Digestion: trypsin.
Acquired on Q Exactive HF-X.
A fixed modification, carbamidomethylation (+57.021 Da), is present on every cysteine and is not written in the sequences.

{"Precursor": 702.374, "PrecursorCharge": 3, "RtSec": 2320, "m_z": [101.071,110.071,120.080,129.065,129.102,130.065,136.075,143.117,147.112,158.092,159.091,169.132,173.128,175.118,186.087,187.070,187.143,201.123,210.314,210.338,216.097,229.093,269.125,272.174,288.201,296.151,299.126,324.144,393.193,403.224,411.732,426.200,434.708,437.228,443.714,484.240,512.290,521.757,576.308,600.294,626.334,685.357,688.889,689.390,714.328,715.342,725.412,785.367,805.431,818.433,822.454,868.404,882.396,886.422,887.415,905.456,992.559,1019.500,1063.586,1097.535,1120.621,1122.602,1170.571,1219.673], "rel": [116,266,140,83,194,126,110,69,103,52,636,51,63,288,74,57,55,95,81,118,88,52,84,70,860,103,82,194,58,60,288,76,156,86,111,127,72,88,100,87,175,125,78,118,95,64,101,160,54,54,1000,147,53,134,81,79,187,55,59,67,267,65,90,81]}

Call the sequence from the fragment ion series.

The precursor has m/z 702.374 and charge 3+, which gives a neutral mass of 2104.100 Da.

Here is the y series, read from the C-terminus and starting from water plus a proton (19.018):
y1 175.118: +156.100 = R
y(n) 512.290: +337.172 = a gap that this step does not resolve
y(n) 626.334: +114.044 = N
y(n) 725.412: +99.078 = V
y(n) 822.454: +97.042 = P
y(n) 992.559: +170.105 = possibly A + V, or G + L/I
y(n) 1063.586: +71.027 = A
y(n) 1120.621: +57.035 = G
y(n) 1219.673: +99.052 = V
The whole peptide (MH+) lies 885.43 above the last y ion, matching a gap that this step does not resolve

b ions, from the N-terminus, starting at a proton (1.007):
b2 324.144: +323.137 = possibly H + W
b3 437.228: +113.084 = L/I
b4 600.294: +163.066 = Y
b5 714.328: +114.034 = N
b6 785.367: +71.039 = A
b7 886.422: +101.055 = T
b(n) 1170.571: +284.149 = possibly Q + R

Across the two ladders, b 1170.571 to the complement of y 992.559: 57.02 = G
Across the two ladders, b 1170.571 to the complement of y 822.454: 113.09 = L/I

Reading, N- to C-terminus: [323.137 Da]LYNATVGAGLPVN[337.172 Da]R (unresolved stretches are given as masses). Read L as L or I.

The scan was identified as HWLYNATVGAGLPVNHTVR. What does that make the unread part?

HW accounts for the 323.137 gap (calc. 323.138).
HTV accounts for the 337.172 gap (calc. 337.175).
Whole peptide: calculated 2104.097 Da, measured 2104.100.

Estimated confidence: firm
Peak identities: 822.454: y7 | 159.091: imm(W) | 175.118: y1 | 411.732: y7(2+) | 1120.621: y11 | 110.071: imm(H) | 324.144: b2 | 992.559: y9 | 626.334: y5 | 785.367: b6 | 434.708: b7-H2O(2+) | 868.404: b7-H2O | 886.422: b7 | 484.240: b8-H2O(2+) | 101.071: GA-CO internal | 443.714: b7(2+) | 136.075: imm(Y) | 296.151: a2 | 725.412: y6 | 201.123: TV internal | 714.328: b5 | 1170.571: b11 | 521.757: b9(2+) | 600.294: b4 | 437.228: b3 | 129.065: GA internal | 1219.673: y12 | 186.087: NA internal | 512.290: y4 | 173.128: TV-CO internal | 403.224: y7-NH3(2+) | 1063.586: y10 | 393.193: b6(2+) | 805.431: y7-NH3 | 158.092: y1-NH3